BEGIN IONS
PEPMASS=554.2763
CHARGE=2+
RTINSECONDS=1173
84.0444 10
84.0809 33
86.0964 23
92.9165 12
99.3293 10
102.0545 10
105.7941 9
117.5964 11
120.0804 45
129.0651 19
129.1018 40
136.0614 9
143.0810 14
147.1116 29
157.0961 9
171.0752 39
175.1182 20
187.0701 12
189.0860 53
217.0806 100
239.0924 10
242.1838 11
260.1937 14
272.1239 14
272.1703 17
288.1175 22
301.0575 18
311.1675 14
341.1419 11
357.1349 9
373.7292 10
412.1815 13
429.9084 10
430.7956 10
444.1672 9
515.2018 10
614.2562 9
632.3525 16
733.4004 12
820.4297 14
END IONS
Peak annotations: 147.1116 is y1 +K | 260.1937 is y2 +I | 632.3525 is y6 | 733.4004 is y7 +T | 820.4297 is y8 +S | 217.0806 is b2 +TD | 288.1175 is b3 +A | 129.1018 is y1-18 | 242.1838 is y2-18 | 357.1349 is b4-18 | 189.0860 is a2 | 84.0809 is imm(K-17) | 86.0964 is imm(L/I)
First choice: TDASTTGDVIK (high)
Modified residues: none | Precursor mass error: -6.8 ppm | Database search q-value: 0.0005 | Source protein: Lipoprotein (NITMOv2_1120, A0A0K2G9A4) | Protein's organism: Nitrospira moscoviensis | Measured neutral mass: 1106.538 Da | Residues whose order the peaks leave open: T1-D2, T6-V9

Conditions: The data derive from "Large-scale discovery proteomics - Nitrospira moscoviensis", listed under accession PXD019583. Material from Nitrospira moscoviensis was analysed. The sample: run type: fraction series; strain: M-1; genome: NZ_CP011801.1; material: cells; medium: NOB mineral salts medium with nitrite; setting: membrane bioreactor, steady state; extract: soluble protein fraction, high pH reversed-phase fractionated; fraction: high pH fraction 1. For digestion, trypsin was used. What were the spectra measured on? Q Exactive.